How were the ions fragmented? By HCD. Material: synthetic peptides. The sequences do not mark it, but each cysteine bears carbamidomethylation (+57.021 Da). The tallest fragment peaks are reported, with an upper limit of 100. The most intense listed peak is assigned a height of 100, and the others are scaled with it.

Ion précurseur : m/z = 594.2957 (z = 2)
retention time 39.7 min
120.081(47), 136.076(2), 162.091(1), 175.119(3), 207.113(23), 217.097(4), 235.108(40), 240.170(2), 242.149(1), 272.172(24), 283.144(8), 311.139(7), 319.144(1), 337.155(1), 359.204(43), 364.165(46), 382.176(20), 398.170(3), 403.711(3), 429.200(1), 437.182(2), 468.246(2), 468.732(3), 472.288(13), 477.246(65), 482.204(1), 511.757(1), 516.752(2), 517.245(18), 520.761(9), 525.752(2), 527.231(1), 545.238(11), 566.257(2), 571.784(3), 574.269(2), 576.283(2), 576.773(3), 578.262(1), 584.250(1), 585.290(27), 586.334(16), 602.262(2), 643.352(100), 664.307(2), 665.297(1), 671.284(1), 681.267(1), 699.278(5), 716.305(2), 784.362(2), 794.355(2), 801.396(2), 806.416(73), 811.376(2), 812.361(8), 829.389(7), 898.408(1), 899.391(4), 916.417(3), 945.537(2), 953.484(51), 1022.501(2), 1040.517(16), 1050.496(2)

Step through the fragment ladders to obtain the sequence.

The precursor at m/z 594.2957, charge 2+, has a neutral mass of 1186.577 Da.

With water plus a proton (19.018) as the starting point, the y ladder from the C-terminus reads:
y1 175.119: +156.101 = R
y2 272.172: +97.053 = P
y3 359.204: +87.032 = S
y4 472.288: +113.084 = L/I
y5 586.334: +114.046 = N
y6 643.352: +57.018 = G
y7 806.416: +163.064 = Y
y8 953.484: +147.068 = F
y9 1040.517: +87.033 = S
From the final y ion to the full peptide (MH+): 147.07 = F

b series | from N-terminus | start H+ (1.007):
b2 235.108: +234.101 = maybe A + Y, or F + S, or H + P; order not shown
b3 382.176: +147.068 = F
b4 545.238: +163.062 = Y
b5 602.262: +57.024 = G
b6 716.305: +114.043 = N
b7 829.389: +113.084 = L/I
b8 916.417: +87.028 = S
How far from the last b ion to MH+ minus water? 253.16 = maybe P + R; order not shown

The assignment is FSFYGNLSPR, and calculation gives its mass as 1186.577 Da. Note that the steps do not separate L from I.

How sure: 99%
Marked peaks:
175.12	y1
272.17	y2
359.20	y3
472.29	y4
586.33	y5
643.35	y6
806.42	y7
403.71	y7++
953.48	y8
477.25	y8++
1040.52	y9
520.76	y9++
235.11	b2
382.18	b3
545.24	b4
602.26	b5
716.31	b6
829.39	b7
916.42	b8
468.73	y8-NH3++
1022.50	y9-H2O
511.76	y9-H2O++
217.10	b2-H2O
364.17	b3-H2O
527.23	b4-H2O
584.25	b5-H2O
699.28	b6-NH3
811.38	b7-H2O
812.36	b7-NH3
898.41	b8-H2O
899.39	b8-NH3
207.11	a2
517.25	a4
574.27	a5
801.40	a7
585.29	prec-H2O++
283.14	internal-FY-CO
311.14	internal-FY
398.17	internal-SFY
482.20	internal-FYGN
120.08	imm(F)
136.08	imm(Y)